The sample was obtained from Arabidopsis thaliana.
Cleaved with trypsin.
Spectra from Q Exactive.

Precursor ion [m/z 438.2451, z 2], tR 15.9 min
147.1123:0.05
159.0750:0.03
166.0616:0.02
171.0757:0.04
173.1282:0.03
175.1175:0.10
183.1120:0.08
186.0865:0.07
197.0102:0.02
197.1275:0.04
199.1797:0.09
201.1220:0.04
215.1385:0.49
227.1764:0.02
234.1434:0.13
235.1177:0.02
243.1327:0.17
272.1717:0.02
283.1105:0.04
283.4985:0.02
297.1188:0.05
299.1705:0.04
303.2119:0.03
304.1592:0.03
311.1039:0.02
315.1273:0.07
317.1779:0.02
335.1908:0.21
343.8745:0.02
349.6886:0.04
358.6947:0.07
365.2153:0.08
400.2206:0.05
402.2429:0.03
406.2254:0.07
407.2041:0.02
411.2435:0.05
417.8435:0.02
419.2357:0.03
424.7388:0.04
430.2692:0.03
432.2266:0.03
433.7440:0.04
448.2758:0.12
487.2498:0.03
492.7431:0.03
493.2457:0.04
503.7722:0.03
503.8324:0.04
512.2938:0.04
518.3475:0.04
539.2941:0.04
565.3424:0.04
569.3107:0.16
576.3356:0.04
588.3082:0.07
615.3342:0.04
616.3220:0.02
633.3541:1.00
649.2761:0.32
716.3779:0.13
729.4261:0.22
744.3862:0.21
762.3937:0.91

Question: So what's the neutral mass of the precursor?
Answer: Result 874.476 Da; calc: (m/z − 1.00728) × 2.

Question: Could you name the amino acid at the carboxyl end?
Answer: Lysine, symbol K.

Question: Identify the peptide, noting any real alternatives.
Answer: IEGQLTSK - almost certain, 99%

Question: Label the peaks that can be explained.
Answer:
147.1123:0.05 y1
159.0750:0.03 ?
166.0616:0.02 ?
171.0757:0.04 ?
173.1282:0.03 ?
175.1175:0.10 ?
183.1120:0.08 ?
186.0865:0.07 int. GQ
197.0102:0.02 ?
197.1275:0.04 ?
199.1797:0.09 ?
201.1220:0.04 ?
215.1385:0.49 a2
227.1764:0.02 ?
234.1434:0.13 y2
235.1177:0.02 ?
243.1327:0.17 b2
272.1717:0.02 ?
283.1105:0.04 ?
283.4985:0.02 ?
297.1188:0.05 int. EGQ-H2O
299.1705:0.04 int. GQL
303.2119:0.03 ?
304.1592:0.03 ?
311.1039:0.02 ?
315.1273:0.07 int. EGQ
317.1779:0.02 y6²⁺
335.1908:0.21 y3
343.8745:0.02 ?
349.6886:0.04 ?
358.6947:0.07 ?
365.2153:0.08 ?
400.2206:0.05 ?
402.2429:0.03 ?
406.2254:0.07 ?
407.2041:0.02 ?
411.2435:0.05 ?
417.8435:0.02 ?
419.2357:0.03 ?
424.7388:0.04 ?
430.2692:0.03 ?
432.2266:0.03 ?
433.7440:0.04 ?
448.2758:0.12 y4
487.2498:0.03 ?
492.7431:0.03 ?
493.2457:0.04 ?
503.7722:0.03 ?
503.8324:0.04 ?
512.2938:0.04 ?
518.3475:0.04 ?
539.2941:0.04 ?
565.3424:0.04 ?
569.3107:0.16 ?
576.3356:0.04 y5
588.3082:0.07 ?
615.3342:0.04 ?
616.3220:0.02 y6-NH3
633.3541:1.00 y6
649.2761:0.32 ?
716.3779:0.13 ?
729.4261:0.22 ?
744.3862:0.21 y7-H2O
762.3937:0.91 y7

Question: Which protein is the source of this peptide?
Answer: Phospholipase D beta 1 (PLDBETA1, P93733), residues 306 to 313; it is shared, with other genes numbering 3.

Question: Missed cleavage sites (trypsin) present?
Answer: Zero.